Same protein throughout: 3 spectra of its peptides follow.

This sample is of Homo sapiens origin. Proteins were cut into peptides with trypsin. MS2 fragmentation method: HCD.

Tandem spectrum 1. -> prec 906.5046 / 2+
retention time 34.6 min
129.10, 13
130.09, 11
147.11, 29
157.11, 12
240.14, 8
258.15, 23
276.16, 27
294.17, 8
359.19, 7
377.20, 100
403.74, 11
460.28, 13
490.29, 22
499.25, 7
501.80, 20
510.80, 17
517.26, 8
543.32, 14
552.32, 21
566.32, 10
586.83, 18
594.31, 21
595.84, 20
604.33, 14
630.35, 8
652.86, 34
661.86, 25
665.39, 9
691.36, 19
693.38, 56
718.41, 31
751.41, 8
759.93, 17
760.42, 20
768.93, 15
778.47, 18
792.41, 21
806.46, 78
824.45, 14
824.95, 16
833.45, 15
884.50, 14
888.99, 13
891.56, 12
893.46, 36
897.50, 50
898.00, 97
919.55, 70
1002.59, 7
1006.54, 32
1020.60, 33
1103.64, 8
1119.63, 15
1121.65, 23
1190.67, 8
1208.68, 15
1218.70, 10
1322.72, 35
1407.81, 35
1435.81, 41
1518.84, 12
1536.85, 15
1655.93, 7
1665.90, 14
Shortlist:
1. RHSNVVILTTSNITEK - 0.99
Peaks accounted for: 377.20 (y3), 898.00 (p-NH3++), 806.46 (b7), 919.55 (b8), 693.38 (b6), 897.50 (p-H2O++), 1435.81 (b13), 893.46 (y8), 1322.72 (b12), 1407.81 (a13), 652.86 (b12-H2O++), 1020.60 (b9), 1006.54 (y9), 718.41 (b13++), 147.11 (y1), 276.16 (y2), 661.86 (b12++), 258.15 (y2-H2O), 1121.65 (b10), 490.29 (y4), 594.31 (b5), 552.32 (b10-H2O++), 792.41 (y7), 760.42 (b14-NH3++), 595.84 (b11-H2O++), 501.80 (b9-H2O++), 691.36 (y6), 778.47 (a7), 759.93 (y14++), 510.80 (b9++), 824.95 (b15-NH3++), 1119.63 (y10), 833.45 (b15++), 1208.68 (b11), 768.93 (b14++), 1536.85 (b14), 824.45 (b15-H2O++), 1665.90 (b15), 604.33 (y5), 129.10 (y1-H2O), 460.28 (b8++), 1518.84 (y14), 891.56 (a8), 130.09 (y1-NH3), 1218.70 (y11), 566.32 (a5), 665.39 (a6), 751.41 (y14-NH3++), 294.17 (b2), 1103.64 (b10-H2O), 1190.67 (b11-H2O), 1002.59 (b9-H2O), 359.19 (y3-H2O)

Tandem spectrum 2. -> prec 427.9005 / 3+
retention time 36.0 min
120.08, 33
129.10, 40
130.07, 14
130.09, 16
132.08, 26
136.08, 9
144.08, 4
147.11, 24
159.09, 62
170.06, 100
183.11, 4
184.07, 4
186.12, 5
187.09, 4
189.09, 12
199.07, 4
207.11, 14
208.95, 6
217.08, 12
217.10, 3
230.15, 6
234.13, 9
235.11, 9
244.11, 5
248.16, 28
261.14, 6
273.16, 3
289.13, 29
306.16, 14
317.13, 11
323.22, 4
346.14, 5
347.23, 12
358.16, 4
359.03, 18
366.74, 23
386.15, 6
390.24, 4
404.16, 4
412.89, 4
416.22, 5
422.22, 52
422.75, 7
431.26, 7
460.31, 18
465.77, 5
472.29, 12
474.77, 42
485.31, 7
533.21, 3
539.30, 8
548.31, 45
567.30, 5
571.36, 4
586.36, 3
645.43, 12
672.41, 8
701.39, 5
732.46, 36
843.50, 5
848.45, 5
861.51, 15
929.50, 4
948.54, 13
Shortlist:
1. WFSESGKLVTK - 0.99
Peaks accounted for: 159.09 (imm W), 422.22 (p-NH3+++), 548.31 (y10++), 474.77 (y9++), 129.10 (y1-H2O), 732.46 (y7), 120.08 (imm F), 248.16 (y2), 147.11 (y1), 366.74 (y7++), 460.31 (y4), 130.09 (y1-NH3), 861.51 (y8), 306.16 (a2), 207.11 (int FS-CO), 948.54 (y9), 645.43 (y6), 189.09 (int SE-CO), 347.23 (y3), 217.08 (int SE), 235.11 (int FS), 539.30 (y10-H2O++), 431.26 (y8++), 230.15 (y2-H2O), 186.12 (int GK), 465.77 (y9-H2O++), 843.50 (y8-H2O), 199.07 (int SE-H2O), 323.22 (y6++), 217.10 (int FS-H2O), 273.16 (int SGK)

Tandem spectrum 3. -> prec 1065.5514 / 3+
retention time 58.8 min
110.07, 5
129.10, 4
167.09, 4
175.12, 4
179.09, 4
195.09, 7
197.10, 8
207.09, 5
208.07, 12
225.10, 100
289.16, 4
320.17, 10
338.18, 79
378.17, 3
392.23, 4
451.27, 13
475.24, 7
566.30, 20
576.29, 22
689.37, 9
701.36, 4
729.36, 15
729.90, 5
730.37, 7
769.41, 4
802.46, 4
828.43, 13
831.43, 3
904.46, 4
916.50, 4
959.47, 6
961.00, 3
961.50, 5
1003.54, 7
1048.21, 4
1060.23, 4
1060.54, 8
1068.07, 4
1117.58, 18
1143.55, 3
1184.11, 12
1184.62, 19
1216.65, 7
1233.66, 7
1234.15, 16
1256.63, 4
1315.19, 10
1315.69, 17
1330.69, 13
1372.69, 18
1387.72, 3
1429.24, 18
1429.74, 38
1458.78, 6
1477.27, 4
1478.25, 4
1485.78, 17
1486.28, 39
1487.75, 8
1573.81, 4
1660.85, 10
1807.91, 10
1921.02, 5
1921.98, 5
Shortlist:
1. SHLLDYVMTTLLFSDKNVNSNLITWNR - 0.99
Peaks accounted for: 225.10 (b2), 338.18 (b3), 1486.28 (y25++ isotope), 1429.74 (y24++ isotope), 576.29 (y4), 566.30 (b5), 1184.62 (y20++ isotope), 1429.24 (y24++), 1117.58 (y9), 1372.69 (y23++), 1485.78 (y25++), 1315.69 (y22++ isotope), 1234.15 (y21++ isotope), 729.36 (b6), 451.27 (b4), 828.43 (b7), 1330.69 (y11), 1184.11 (y20++), 1807.91 (y15), 320.17 (b3-H2O), 1660.85 (y14), 1315.19 (y22++), 689.37 (y5), 197.10 (a2), 1003.54 (y8), 1216.65 (y10), 1233.66 (y21++), 475.24 (y3), 1458.78 (y12), 959.47 (b8), 729.90 (y12++), 110.07 (imm H), 961.50 (y16++ isotope), 207.09 (b2-H2O), 1573.81 (y13), 701.36 (a6), 1068.07 (y18++), 1256.63 (b11-H2O), 802.46 (y6), 904.46 (y15++), 916.50 (y7), 289.16 (y2), 1477.27 (y25-NH3++), 175.12 (y1), 1143.55 (b10-H2O), 378.17 (int DYV), 1387.72 (b12), 961.00 (y16++)

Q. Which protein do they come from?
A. Pachytene checkpoint protein 2 homolog (TRIP13, Q15645).

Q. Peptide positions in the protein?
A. SHLLDYVMTTLLFSDKNVNSNLITWNR (147-173), WFSESGKLVTK (221-231), RHSNVVILTTSNITEK (289-304).

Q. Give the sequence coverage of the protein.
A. That is 54 of 432 residues, so 12%.